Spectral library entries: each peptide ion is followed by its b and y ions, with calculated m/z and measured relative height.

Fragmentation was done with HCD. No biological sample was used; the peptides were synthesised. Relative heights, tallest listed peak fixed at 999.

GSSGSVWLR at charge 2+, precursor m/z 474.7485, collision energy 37
474.282;999 (y3)
175.119;533 (y1)
717.404;533 (y6)
804.436;445 (y7)
573.351;371 (y4)
660.383;357 (y5)
288.203;263 (y2)
145.061;238 (b2)
232.093;66 (b3)
287.179;14 (y4^2+)
289.114;11 (b4)

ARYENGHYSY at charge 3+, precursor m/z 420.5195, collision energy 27
539.739;999 (b9^2+)
414.691;967 (b7^2+)
182.081;675 (y1)
496.223;541 (b8^2+)
828.375;330 (b7)
691.316;291 (b6)
520.251;252 (b4)
228.146;155 (b2)
391.209;133 (b3)
740.300;88 (y6)
269.113;76 (y2)
626.257;67 (y5)
634.294;44 (b5)
260.629;36 (b4^2+)
569.235;35 (y4)

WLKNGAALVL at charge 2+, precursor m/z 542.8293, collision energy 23
543.350;999 (y6)
854.488;999 (b8)
427.748;588 (b8^2+)
477.282;512 (b9^2+)
231.170;349 (y2)
741.404;286 (b7)
785.488;182 (y8)
953.557;170 (b9)
132.102;148 (y1)
300.169;84 (b5^2+)
300.171;84 (b2)
371.206;70 (b7^2+)
898.572;44 (y9)
670.367;33 (b6)